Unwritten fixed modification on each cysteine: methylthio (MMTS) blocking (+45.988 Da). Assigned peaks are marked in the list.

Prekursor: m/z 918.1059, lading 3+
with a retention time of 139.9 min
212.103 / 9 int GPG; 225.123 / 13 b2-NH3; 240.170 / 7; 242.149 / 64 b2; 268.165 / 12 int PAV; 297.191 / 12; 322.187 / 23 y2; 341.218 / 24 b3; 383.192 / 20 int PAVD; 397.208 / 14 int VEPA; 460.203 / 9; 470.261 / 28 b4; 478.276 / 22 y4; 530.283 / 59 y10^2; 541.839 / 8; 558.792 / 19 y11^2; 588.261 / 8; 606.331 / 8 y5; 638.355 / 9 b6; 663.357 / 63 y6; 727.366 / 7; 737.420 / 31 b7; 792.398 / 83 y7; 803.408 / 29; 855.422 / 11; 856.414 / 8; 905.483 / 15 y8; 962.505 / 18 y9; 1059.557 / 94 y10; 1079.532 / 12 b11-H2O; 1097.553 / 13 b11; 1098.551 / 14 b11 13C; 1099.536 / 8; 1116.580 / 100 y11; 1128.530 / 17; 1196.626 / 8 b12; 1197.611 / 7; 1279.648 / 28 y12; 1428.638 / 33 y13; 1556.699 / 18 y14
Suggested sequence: LQVEPAVDTSGVQCYGPGIEGQGVFR
Match confidence: 99%
Modifications: only the fixed ones
Error: -1.4 ppm
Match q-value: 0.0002
Taxon: Homo sapiens
Measured neutral mass: 2751.296 Da

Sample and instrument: Origin (species): Homo sapiens. Sample details: strain: HEK293T; material: cells (anti-FLAG immunoprecipitate); time: 48 h after transfection; extract: glycine eluate, trypsin digest. Digestion of the proteins employed trypsin. Acquired on Q Exactive with HCD.